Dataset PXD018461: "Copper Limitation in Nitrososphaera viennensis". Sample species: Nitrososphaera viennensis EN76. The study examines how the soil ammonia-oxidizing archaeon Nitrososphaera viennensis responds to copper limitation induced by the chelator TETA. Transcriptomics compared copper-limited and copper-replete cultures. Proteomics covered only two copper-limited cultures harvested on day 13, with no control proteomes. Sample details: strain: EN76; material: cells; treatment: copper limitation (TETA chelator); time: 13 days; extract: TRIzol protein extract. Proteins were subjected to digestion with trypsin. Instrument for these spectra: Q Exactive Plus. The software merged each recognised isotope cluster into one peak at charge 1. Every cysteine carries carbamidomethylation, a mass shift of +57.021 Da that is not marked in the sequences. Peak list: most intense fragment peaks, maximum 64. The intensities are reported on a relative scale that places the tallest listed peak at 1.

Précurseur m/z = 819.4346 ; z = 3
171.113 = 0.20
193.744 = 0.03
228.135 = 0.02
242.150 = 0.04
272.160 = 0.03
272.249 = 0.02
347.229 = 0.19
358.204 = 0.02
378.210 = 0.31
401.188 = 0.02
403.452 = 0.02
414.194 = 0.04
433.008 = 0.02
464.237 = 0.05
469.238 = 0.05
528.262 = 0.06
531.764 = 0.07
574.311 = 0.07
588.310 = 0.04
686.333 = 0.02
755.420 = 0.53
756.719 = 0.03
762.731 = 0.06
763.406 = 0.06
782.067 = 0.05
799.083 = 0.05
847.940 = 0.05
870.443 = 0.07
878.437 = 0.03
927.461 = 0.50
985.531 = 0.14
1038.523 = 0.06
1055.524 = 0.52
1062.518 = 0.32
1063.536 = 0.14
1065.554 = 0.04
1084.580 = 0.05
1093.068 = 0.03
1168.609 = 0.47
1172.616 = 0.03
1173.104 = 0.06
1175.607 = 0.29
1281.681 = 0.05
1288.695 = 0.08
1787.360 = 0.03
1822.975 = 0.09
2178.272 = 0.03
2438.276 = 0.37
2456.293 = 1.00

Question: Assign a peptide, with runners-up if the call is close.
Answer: IGTGGTFKDGQIILQGDHRDTVK (near certain)

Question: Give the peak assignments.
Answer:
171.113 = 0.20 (b2)
193.744 = 0.03 (?)
228.135 = 0.02 (?)
242.150 = 0.04 (int. QI)
272.160 = 0.03 (b3)
272.249 = 0.02 (?)
347.229 = 0.19 (y3)
358.204 = 0.02 (?)
378.210 = 0.31 (y6++)
401.188 = 0.02 (?)
403.452 = 0.02 (?)
414.194 = 0.04 (?)
433.008 = 0.02 (?)
464.237 = 0.05 (y8++)
469.238 = 0.05 (b6-H2O)
528.262 = 0.06 (y9++)
531.764 = 0.07 (b11++)
574.311 = 0.07 (?)
588.310 = 0.04 (b12++)
686.333 = 0.02 (?)
755.420 = 0.53 (y6)
756.719 = 0.03 (?)
762.731 = 0.06 (y21+++)
763.406 = 0.06 (?)
782.067 = 0.05 (?)
799.083 = 0.05 (?)
847.940 = 0.05 (y15++)
870.443 = 0.07 (y7)
878.437 = 0.03 (?)
927.461 = 0.50 (y8)
985.531 = 0.14 (y17++)
1038.523 = 0.06 (?)
1055.524 = 0.52 (y9)
1062.518 = 0.32 (b11)
1063.536 = 0.14 (?)
1065.554 = 0.04 (?)
1084.580 = 0.05 (?)
1093.068 = 0.03 (y20++)
1168.609 = 0.47 (y10)
1172.616 = 0.03 (?)
1173.104 = 0.06 (?)
1175.607 = 0.29 (b12)
1281.681 = 0.05 (y11)
1288.695 = 0.08 (b13)
1787.360 = 0.03 (?)
1822.975 = 0.09 (y16)
2178.272 = 0.03 (?)
2438.276 = 0.37 (?)
2456.293 = 1.00 (p)